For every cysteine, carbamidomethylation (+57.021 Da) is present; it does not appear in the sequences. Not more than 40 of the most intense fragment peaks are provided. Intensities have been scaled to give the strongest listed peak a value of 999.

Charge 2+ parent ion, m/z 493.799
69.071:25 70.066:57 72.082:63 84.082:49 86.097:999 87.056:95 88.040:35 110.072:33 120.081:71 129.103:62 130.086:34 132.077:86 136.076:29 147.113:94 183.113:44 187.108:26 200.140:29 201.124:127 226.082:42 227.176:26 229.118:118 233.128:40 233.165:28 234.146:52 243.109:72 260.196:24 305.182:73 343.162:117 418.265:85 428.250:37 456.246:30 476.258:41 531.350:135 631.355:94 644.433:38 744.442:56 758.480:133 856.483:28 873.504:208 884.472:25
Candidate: IDNILLASK, 0.99
PTMs: none
Chemical formula: C44H79N11O14
Matched intensity: 74%
Cleavages seen: 8 of 8
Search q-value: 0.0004
Source protein: ER membrane protein complex subunit 1 (WBGene00304454, A0A8R1Z5I5)
Organism: Pristionchus pacificus
Neutral mass: 985.583 Da
Fragment assignments: 86.10 (Imm-L/I), 873.50 (y8), 531.35 (y5), 758.48 (y7), 201.12 (a2), 229.12 (b2), 343.16 (b3), 87.06 (Imm-N), 147.11 (y1), 418.27 (y4), 305.18 (y3), 129.10 (y1-H2O), 234.15 (y2), 84.08 (Imm-K-NH3), 644.43 (y6), 428.25 (y8-H2O++), 88.04 (Imm-D), 130.09 (y1-NH3), 456.25 (b4), 856.48 (y8-NH3), 227.18 (internal IL)

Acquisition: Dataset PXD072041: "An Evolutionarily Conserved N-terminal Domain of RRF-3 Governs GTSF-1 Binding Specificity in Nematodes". Organisms in this study: Caenorhabditis briggsae and Pristionchus pacificus. Sample details: material: whole animals (gravid adults); genotype: wild type; treatment: IgG control (rabbit IgG); time: adult; extract: immunoprecipitation. Proteolytic enzyme: trypsin. Instrument and fragmentation method: Q Exactive Plus, HCD.